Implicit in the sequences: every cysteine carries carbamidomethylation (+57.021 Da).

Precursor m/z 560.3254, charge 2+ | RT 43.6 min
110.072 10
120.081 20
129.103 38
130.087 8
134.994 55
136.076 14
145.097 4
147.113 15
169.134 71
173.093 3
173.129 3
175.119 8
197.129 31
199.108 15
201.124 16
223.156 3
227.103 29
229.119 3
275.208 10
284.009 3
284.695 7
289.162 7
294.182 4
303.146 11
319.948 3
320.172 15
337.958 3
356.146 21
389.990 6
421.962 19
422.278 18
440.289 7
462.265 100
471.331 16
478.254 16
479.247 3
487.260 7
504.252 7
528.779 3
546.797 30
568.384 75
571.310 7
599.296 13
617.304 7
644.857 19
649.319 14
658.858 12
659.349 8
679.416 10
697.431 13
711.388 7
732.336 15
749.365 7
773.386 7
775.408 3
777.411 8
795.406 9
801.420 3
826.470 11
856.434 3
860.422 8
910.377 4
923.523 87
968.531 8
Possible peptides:
* PVPEEPPVKK | almost certain
Formula: C52H86N12O15 | Precursor mass error: +2.4 ppm | Explained intensity: 58% | Protein: E3 SUMO-protein ligase ZBED1 (ZBED1, O96006) | Position in protein: 522-531 | Species: Homo sapiens | Neutral mass: 1118.636 Da
Fragment assignments: [(129.103, "y(1)-H2O"), (130.087, "y(1)-NH3"), (147.113, "y(1)"), (169.134, "a(2)"), (197.129, "b(2)"), (199.108, "internal-PE-CO"), (227.103, "internal-PE"), (275.208, "y(2)"), (284.695, "y(5)(2+)"), (294.182, "b(3)"), (356.146, "internal-PEE"), (422.278, "internal-PPVK"), (462.265, "y(8)(2+)"), (471.331, "y(4)"), (568.384, "y(5)"), (649.319, "b(6)"), (679.416, "y(6)-H2O"), (697.431, "y(6)"), (826.470, "y(7)"), (923.523, "y(8)")]

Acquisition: Organism(s): Homo sapiens. Fragmentation = HCD.